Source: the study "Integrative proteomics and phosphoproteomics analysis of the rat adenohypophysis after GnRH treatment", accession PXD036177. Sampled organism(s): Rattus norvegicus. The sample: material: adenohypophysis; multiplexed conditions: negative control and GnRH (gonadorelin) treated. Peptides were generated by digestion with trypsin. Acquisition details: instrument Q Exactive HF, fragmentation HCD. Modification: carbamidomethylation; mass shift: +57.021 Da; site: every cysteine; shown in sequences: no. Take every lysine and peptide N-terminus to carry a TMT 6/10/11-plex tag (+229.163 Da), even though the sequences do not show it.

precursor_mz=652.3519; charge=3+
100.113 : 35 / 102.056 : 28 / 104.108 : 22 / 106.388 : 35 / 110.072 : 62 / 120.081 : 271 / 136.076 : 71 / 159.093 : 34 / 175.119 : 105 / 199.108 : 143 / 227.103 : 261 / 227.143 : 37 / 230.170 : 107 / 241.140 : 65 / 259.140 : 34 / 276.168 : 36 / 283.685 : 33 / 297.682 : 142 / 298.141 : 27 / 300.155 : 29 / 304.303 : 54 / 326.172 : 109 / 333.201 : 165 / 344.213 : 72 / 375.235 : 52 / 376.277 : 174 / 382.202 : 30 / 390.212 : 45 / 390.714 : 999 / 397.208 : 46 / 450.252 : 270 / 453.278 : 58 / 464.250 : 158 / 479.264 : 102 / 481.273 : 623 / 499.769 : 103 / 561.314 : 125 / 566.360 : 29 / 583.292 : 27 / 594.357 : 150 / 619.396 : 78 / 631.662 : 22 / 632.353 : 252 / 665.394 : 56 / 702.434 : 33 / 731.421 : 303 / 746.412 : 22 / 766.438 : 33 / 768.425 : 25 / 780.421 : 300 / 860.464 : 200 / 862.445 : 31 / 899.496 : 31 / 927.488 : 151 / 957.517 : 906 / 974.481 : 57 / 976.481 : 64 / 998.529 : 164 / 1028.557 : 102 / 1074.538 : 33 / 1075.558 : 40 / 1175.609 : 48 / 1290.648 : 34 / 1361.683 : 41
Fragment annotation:
y1	175.119
y2	276.168
y3	375.235
y4	561.314
y5	632.353
y6	731.421
y7	860.464
y8	957.517
y8^2	479.264
y9	1028.557
y11	1290.648
y12	1361.683
b1	344.213
b2	481.273
b2^2	241.140
b3	594.357
b3^2	297.682
b4	665.394
b4^2	333.201
b5	780.421
b5^2	390.714
b6	927.488
b6^2	464.250
b7	998.529
b7^2	499.769
y2-NH3	259.140
b5-NH3^2	382.202
a2	453.278
a3	566.360
a6	899.496
int(PE-CO)	199.108
int(PE)	227.103
int(APE)	298.141
int(IAD)	300.155
int(PEV)	326.172
int(APEV)	397.208
int(PEVAW)	583.292
E immonium	102.056
H immonium	110.072
F immonium	120.081
W immonium	159.093
cleaved tag	230.170
Peptide call: NHIADFAPEVAWVTR - 0.99
Modified residues: only the fixed ones | Formula: C87[13C]4H136N23[15N]O24 | Precursor error: +3.8 ppm | Backbone bonds with an ion: 14 of 14 | Measured neutral mass: 1954.034 Da | Order not fixed by the main ion series: none